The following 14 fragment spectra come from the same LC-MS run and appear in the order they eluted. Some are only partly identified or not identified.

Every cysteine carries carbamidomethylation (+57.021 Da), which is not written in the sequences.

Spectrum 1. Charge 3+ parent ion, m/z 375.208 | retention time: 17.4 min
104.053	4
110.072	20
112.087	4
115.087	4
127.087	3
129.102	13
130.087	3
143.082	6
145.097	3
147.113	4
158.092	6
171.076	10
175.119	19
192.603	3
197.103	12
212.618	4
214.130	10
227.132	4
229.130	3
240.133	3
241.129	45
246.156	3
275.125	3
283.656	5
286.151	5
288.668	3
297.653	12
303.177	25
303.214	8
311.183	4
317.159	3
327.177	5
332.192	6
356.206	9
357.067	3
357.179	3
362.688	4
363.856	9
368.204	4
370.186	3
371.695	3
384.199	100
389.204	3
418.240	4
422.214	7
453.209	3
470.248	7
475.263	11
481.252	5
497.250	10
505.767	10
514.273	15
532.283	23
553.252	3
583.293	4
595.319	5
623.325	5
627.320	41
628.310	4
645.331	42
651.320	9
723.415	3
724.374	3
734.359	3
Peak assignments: 147.113 is y1 +K, 303.214 is y2 +R, 595.319 is y4 +EY, 723.415 is y5 +K, 470.248 is y7^2 +SE, 505.767 is y8^2 +A, 129.102 is y1-18, 130.087 is y1-17, 497.250 is y8-17^2, 112.087 is imm. R-17
Top hit: IASEKEYRK
Confidence: 90%
Elemental formula: C49H82N14O16
Share of listed intensity explained: 11%

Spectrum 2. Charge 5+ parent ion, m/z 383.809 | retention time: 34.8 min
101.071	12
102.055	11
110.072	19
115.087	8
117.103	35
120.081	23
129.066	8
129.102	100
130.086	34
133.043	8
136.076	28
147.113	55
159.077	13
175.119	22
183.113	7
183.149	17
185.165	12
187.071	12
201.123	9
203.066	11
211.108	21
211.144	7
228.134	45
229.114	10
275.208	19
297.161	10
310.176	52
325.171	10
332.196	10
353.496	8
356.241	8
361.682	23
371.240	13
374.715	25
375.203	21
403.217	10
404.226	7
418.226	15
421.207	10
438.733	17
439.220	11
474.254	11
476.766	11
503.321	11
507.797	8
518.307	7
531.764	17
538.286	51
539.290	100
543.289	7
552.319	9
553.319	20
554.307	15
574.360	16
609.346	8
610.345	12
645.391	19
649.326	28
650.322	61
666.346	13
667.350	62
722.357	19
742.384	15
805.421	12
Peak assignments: 147.113 is y1 +K, 543.289 is y5, 742.384 is y7 +AQ, 476.766 is y9^2 +PL, 297.161 is b6^2, 722.357 is b7 +E, 361.682 is b7^2, 418.226 is b8^2 +I, 129.102 is y1-18, 130.086 is y1-17, 101.071 is imm. Q, 102.055 is imm. E, 110.072 is imm. H
Top hit: KGQHAAEIQPLAQSHATK
Confidence: 90%
Elemental formula: C82H135N27O26
Share of listed intensity explained: 25%

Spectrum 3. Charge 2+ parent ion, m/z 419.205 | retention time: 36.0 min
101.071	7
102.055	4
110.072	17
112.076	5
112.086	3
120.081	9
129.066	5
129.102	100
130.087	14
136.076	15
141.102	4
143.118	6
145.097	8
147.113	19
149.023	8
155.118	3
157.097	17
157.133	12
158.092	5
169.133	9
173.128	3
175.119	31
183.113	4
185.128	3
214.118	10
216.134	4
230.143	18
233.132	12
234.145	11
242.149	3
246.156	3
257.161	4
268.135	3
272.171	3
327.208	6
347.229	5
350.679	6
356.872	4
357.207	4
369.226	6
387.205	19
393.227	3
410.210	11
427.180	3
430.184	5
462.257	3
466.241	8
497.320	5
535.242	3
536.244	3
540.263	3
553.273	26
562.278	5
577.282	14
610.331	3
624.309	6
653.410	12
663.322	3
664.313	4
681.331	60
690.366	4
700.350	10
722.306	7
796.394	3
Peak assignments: 147.113 is y1 +K, 234.145 is y2 +S, 347.229 is y3 +L, 462.257 is y4 +D, 577.282 is y5 +D, 690.366 is y6 +I, 129.102 is y1-18, 130.087 is y1-17, 216.134 is y2-18, 427.180 is b4-64, 540.263 is b5-64, 233.132 is a2, 387.205 is precursor-64^2
Top hit: M(+15.99)IDDLSK
Confidence: 90%
Elemental formula: C34H60N8O14S
Share of listed intensity explained: 33%

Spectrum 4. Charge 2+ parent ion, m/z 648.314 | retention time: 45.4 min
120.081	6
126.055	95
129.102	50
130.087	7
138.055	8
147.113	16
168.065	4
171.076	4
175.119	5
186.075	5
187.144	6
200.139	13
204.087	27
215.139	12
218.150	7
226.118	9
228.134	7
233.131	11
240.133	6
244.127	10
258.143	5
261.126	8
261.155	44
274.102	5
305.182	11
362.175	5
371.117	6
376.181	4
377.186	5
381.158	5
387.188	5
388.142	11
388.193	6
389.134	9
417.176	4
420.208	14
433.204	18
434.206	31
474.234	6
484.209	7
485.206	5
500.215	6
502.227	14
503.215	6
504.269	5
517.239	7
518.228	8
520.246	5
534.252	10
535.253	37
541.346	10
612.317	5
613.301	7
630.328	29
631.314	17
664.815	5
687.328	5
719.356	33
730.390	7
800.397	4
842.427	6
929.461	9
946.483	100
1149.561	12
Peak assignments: 147.113 is y1 +K, 687.328 is y6, 129.102 is y1-18, 130.087 is y1-17, 258.143 is y2-17
Top hit: (-17.03)-QQQQLGEEPQK
Confidence: 60%

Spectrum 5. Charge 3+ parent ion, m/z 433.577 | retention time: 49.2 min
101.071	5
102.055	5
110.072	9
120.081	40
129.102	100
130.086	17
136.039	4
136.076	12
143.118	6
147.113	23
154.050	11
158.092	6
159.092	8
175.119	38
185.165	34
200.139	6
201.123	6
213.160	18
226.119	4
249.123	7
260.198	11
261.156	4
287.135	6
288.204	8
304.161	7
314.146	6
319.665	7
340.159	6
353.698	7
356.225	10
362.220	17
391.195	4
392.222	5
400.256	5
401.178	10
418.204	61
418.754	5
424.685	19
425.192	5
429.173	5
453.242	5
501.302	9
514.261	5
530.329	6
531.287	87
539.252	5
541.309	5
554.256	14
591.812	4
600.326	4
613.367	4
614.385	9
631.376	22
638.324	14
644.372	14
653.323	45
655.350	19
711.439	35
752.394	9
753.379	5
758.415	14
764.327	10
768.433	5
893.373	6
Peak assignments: 175.119 is y1 +R, 304.161 is y2 +E, 418.204 is y3 +N, 531.287 is y4 +L, 644.372 is y5 +L, 758.415 is y6 +N, 600.326 is y10^2, 541.309 is b5, 655.350 is b6 +N, 768.433 is b7 +L, 158.092 is y1-17, 287.135 is y2-17, 401.178 is y3-17, 514.261 is y4-17, 591.812 is y10-17^2, 638.324 is b6-17, 319.665 is b6-17^2, 314.146 is internal-NAQ, 101.071 is imm. Q, 102.055 is imm. E
Top hit: VKNAQNLLNER
Confidence: 99%
Elemental formula: C54H95N19O18
Share of listed intensity explained: 35%

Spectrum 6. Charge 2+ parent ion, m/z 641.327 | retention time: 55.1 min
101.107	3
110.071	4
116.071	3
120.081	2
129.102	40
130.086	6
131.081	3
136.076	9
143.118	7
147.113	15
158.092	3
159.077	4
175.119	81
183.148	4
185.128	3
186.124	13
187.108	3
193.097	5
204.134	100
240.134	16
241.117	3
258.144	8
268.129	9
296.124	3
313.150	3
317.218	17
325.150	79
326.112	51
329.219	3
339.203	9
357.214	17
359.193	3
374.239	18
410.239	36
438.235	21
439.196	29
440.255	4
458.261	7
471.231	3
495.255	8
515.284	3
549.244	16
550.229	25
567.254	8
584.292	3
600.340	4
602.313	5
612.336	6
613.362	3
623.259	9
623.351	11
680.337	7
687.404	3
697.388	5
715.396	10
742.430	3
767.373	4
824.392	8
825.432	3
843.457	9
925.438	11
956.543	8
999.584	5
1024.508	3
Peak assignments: 147.113 is y1 +K, 1024.508 is y8, 159.077 is b2 +TG, 258.144 is b3 +V, 359.193 is b4 +T, 129.102 is y1-18, 130.086 is y1-17, 458.261 is y4-18, 240.134 is b3-18, 131.081 is a2, 101.107 is imm. K, 110.071 is imm. H, 120.081 is imm. F, 136.076 is imm. Y
Top hit: TGVTHYFSLEK
Confidence: 90%
Elemental formula: C59H88N14O18
Share of listed intensity explained: 15%

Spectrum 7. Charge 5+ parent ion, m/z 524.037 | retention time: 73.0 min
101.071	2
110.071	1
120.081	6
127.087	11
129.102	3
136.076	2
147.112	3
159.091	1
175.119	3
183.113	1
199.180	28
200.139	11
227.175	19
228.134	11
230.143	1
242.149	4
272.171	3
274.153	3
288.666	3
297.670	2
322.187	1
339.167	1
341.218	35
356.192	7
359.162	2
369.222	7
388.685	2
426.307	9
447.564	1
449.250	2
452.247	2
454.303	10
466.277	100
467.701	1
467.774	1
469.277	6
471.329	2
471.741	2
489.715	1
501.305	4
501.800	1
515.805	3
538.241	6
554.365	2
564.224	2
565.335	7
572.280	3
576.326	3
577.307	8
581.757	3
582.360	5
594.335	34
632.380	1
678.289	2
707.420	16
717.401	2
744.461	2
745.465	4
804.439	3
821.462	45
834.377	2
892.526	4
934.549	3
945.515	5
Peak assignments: 175.119 is y1 +R, 230.143 is y3^2 +QR, 388.685 is y6^2 +SDD, 489.715 is y8^2 +SD, 538.241 is y9^2 +P, 359.162 is y9^3, 581.757 is y10^2 +S, 564.224 is b9^2, 101.071 is imm. Q, 110.071 is imm. H, 120.081 is imm. F
Top hit: LFHGHMDECLTISPSDSDDQRR
Confidence: 90%
Elemental formula: C107H166N34O39S2
Share of listed intensity explained: 6%
Another precursor seems to contribute: LLNIQPPPR, 2+, precursor 524.32. Ions: 227.175 is b2, 272.171 is y2, 341.218 is b3, 369.222 is y3, 454.303 is b4, 466.277 is y4, 582.360 is b5, 594.335 is y5, 707.420 is y6, 821.462 is y7, 934.549 is y8

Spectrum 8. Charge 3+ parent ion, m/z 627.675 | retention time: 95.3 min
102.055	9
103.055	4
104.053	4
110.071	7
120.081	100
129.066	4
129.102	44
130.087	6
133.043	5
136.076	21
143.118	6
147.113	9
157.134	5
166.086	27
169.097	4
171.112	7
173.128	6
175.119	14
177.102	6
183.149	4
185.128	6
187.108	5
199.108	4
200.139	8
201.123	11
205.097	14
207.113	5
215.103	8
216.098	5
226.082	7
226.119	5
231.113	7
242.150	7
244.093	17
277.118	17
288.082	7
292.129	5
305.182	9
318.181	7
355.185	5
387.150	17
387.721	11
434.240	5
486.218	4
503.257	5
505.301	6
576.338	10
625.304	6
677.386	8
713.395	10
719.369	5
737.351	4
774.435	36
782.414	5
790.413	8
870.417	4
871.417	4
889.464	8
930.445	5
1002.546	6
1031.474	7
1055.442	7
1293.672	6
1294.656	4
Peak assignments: 147.113 is y1 +K, 305.182 is y3 +SA, 505.301 is y5 +SI, 576.338 is y6 +A, 677.386 is y7 +T, 774.435 is y8 +P, 387.721 is y8^2, 889.464 is y9 +D, 1002.546 is y10 +L, 1293.672 is y12 +YQ, 205.097 is b2 +FG, 318.181 is b3 +I, 129.102 is y1-18, 130.087 is y1-17, 200.139 is y2-18, 201.123 is y2-17, 177.102 is a2, 143.118 is internal-GI-28, 157.134 is internal-IA-28, 171.112 is internal-GI, 185.128 is internal-IA, 199.108 is internal-PT, 242.150 is internal-QL, 292.129 is internal-YQ, 434.240 is internal-AAKY, 120.081 is imm. F, 136.076 is imm. Y
Top hit: FGIAAKYQLDPTASISAK
Confidence: 99%
Elemental formula: C86H137N21O26
Share of listed intensity explained: 58%

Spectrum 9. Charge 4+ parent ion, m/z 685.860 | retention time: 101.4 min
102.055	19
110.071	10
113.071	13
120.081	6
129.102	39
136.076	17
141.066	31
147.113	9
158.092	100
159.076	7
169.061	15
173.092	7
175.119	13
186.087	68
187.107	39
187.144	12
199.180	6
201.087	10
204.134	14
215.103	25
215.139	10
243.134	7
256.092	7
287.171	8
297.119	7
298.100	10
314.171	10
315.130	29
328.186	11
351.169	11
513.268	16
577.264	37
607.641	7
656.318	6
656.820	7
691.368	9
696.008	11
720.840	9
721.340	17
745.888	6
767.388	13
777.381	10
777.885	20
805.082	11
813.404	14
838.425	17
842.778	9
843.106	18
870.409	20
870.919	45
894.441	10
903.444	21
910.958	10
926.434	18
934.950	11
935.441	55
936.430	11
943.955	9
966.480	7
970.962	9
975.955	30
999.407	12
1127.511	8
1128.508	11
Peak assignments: 175.119 is y1 +R, 691.368 is y5, 838.425 is y6 +F, 910.958 is y15^2, 607.641 is y15^3, 696.008 is y17^3 +HQ, 767.388 is y19^3 +TL, 805.082 is y20^3 +L, 842.778 is y21^3 +L, 215.103 is b2 +DV, 328.186 is b3 +L, 158.092 is y1-17, 966.480 is y16-17^2, 187.107 is a2, 102.055 is imm. E, 110.071 is imm. H, 120.081 is imm. F, 843.106 is y21^3 isotope
Top hit: DVLLTLHQHLDLSSSDKFHELHR
Confidence: 90%
Elemental formula: C121H190N36O37
Share of listed intensity explained: 31%

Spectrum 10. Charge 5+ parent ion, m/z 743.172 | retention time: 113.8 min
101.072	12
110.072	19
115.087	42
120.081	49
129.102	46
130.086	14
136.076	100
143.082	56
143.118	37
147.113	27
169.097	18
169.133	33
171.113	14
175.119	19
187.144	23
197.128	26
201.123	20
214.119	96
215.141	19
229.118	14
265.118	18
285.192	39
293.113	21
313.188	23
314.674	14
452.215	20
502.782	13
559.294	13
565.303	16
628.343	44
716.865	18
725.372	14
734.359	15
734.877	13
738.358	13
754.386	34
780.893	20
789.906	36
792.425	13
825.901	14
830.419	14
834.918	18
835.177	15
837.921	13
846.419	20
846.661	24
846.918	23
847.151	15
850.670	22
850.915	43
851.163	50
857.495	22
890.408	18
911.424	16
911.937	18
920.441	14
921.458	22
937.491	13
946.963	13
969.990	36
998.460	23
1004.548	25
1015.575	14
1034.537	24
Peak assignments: 147.113 is y1 +K, 452.215 is y4 +SSM, 565.303 is y5 +L, 792.425 is y7 +QV, 921.458 is y8 +E, 1034.537 is y9 +L, 754.386 is y13^2, 789.906 is y14^2 +A, 920.441 is y16^2 +NM(+15.99), 143.082 is b2 +AA, 214.119 is b3 +A, 313.188 is b4 +V, 129.102 is y1-18, 130.086 is y1-17, 780.893 is y14-18^2, 911.424 is y16-18^2, 911.937 is y16-17^2, 115.087 is a2, 285.192 is a4, 101.072 is imm. Q, 110.072 is imm. H, 120.081 is imm. F
Top hit: AAAVPVEFKEHHLSEVQNM(+15.99)ASEEKLEQVLSSMK
Confidence: 90%
Elemental formula: C160H259N43O54S2
Share of listed intensity explained: 41%

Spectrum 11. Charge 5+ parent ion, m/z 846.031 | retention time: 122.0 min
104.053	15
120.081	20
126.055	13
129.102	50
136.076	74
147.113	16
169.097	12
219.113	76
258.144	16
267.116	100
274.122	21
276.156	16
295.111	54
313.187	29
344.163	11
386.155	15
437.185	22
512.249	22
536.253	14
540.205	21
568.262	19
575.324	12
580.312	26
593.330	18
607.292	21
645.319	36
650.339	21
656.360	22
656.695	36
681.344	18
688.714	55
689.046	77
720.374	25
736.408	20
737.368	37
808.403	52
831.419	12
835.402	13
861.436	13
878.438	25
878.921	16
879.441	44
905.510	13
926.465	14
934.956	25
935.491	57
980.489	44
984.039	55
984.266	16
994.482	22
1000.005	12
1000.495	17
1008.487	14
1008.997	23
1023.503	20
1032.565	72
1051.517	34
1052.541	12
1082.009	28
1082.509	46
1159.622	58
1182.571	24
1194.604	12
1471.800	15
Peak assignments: 147.113 is y1 +K, 276.156 is y2 +E, 1159.622 is y11, 580.312 is y11^2, 1471.800 is y14 +PSK, 736.408 is y14^2, 984.039 is y19^2, 656.360 is y19^3, 1032.565 is y20^2 +P, 688.714 is y20^3, 295.111 is b2 +YM, 607.292 is b16^3, 1008.487 is b18^2 +PV, 1082.009 is b19^2 +M(+15.99), 129.102 is y1-18, 258.144 is y2-18, 267.116 is a2, 169.097 is internal-PA, 313.187 is internal-PSK, 344.163 is internal-PVM(+15.99), 593.330 is internal-PPPSLT, 104.053 is imm. M, 120.081 is imm. F, 136.076 is imm. Y, 656.695 is y19^3 isotope, 689.046 is y20^3 isotope, 1008.997 is b18^2 isotope, 1082.509 is b19^2 isotope
Top hit: YMIDMFVHGDLKPGQSPVM(+15.99)PPPSLTPSKPALSTTALEEK
Confidence: 85%
Could also be: YMIDM(+15.99)FVHGDLKPGQSPVMPPPSLTPSKPALSTTALEEK [5%]
Too few site-determining ions to place the modification firmly.
Elemental formula: C189H301N45O58S3
Share of listed intensity explained: 53%

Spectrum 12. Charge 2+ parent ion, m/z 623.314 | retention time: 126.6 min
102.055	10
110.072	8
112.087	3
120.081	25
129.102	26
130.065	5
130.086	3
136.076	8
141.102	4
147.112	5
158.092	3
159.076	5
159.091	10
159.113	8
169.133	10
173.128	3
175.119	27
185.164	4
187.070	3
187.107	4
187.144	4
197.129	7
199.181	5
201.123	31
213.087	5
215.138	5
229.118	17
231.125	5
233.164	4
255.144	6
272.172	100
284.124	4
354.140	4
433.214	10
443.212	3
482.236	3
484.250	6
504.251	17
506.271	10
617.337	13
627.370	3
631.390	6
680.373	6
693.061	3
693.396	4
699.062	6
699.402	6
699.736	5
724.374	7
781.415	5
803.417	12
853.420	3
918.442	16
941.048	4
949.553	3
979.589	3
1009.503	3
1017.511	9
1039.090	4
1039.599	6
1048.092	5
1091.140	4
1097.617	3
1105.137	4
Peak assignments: 175.119 is y1 +R, 433.214 is y4 +GNS, 504.251 is y5 +A, 617.337 is y6 +L, 803.417 is y7 +W, 918.442 is y8 +D, 1017.511 is y9 +V, 229.118 is b2 +DI, 443.212 is b4 +VD, 158.092 is y1-17, 201.123 is a2, 112.087 is imm. R-17, 159.091 is imm. W
Top hit: DIVDWLAGNSR
Confidence: 99%
Elemental formula: C54H84N16O18
Share of listed intensity explained: 30%

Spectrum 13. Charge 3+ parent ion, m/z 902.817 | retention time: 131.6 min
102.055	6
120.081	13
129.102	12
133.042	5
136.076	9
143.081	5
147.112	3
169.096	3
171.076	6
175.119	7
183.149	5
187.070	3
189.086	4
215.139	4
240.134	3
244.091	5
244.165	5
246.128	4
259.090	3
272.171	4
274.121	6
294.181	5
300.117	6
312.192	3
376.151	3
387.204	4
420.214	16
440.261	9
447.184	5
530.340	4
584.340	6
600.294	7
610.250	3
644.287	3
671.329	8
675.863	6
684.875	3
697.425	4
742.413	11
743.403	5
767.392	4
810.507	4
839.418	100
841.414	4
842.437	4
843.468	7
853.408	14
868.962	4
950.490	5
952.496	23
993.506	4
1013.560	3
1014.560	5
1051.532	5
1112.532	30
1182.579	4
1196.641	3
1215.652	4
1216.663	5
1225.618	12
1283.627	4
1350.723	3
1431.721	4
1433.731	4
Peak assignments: 175.119 is y1 +R, 272.171 is y2 +P, 440.261 is y4 +PA, 600.294 is y5 +C, 671.329 is y6 +A, 839.418 is y8 +PA, 420.214 is y8^2, 952.496 is y9 +L, 1112.532 is y10 +C, 1225.618 is y11 +L, 584.340 is b5, 697.425 is b6 +L, 810.507 is b7 +L, 1196.641 is b11, 684.875 is b13^2 +AT, 1350.723 is b13-18, 675.863 is b13-18^2, 868.962 is b16-18^2, 143.081 is internal-AA, 169.096 is internal-PA, 187.070 is internal-EG, 215.139 is internal-TL, 240.134 is internal-PAA, 244.091 is internal-DQ, 246.128 is internal-LC-28, 274.121 is internal-LC, 387.204 is internal-LLC, 102.055 is imm. E, 133.042 is imm. C(cam)
Top hit: LKDQVLLEGEAATLLCLPAACPAPR
Confidence: 99%
Elemental formula: C118H200N32O36S2
Share of listed intensity explained: 61%

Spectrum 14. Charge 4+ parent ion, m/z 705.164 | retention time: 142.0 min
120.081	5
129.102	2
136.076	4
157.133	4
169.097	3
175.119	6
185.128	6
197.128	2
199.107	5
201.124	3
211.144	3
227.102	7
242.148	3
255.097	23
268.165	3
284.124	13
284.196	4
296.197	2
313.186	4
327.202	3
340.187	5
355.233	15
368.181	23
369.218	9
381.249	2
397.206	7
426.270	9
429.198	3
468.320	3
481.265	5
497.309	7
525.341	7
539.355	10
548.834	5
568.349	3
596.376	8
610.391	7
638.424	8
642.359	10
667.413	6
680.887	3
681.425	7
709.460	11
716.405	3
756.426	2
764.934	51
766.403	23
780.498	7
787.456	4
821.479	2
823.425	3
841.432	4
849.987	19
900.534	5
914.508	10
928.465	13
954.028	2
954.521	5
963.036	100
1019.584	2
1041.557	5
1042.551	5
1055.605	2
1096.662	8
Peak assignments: 175.119 is y1 +R, 680.887 is y12^2, 716.405 is y13^2 +A, 764.934 is y14^2 +P, 821.479 is y15^2 +L, 849.987 is y16^2 +G, 914.508 is y17^2 +E, 963.036 is y18^2 +P, 642.359 is y18^3, 1019.584 is y19^2 +I, 185.128 is b2 +IA, 284.196 is b3 +V, 355.233 is b4 +A, 468.320 is b5 +L, 539.355 is b6 +A, 638.424 is b7 +V, 709.460 is b8 +A, 780.498 is b9 +A, 756.426 is y14-17^2, 954.028 is y18-18^2, 954.521 is y18-17^2, 157.133 is a2, 169.097 is internal-PA, 199.107 is internal-PE-28, 211.144 is internal-IP, 227.102 is internal-PE, 242.148 is internal-AVA, 268.165 is internal-GLP, 284.124 is internal-PEG, 313.186 is internal-AVAA, 340.187 is internal-IPE, 381.249 is internal-LPAV, 397.206 is internal-IPEG
Top hit: IAVALAVAAIPEGLPAVITTCLALGTRR
Confidence: 99%
Elemental formula: C126H221N35O35S
Share of listed intensity explained: 61%

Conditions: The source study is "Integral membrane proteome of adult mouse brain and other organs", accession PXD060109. Sample source (organism): Mus musculus. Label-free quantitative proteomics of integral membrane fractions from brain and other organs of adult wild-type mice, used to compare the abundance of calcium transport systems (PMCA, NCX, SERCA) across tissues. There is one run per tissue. Membrane preparations extracted with 100 mM Na2CO3 pH 11, pellets solubilized in ComplexioLyte91, short SDS-PAGE, in-gel tryptic digestion; nanoLC C18 reversed-phase, LTQ Orbitrap XL (also Q Exactive HF-X), label-free quantification. Sample details: genotype: wild type; material: skeletal muscle; extract: integral membrane fraction (carbonate-extracted); time: adult. Peptides were generated by digestion with trypsin.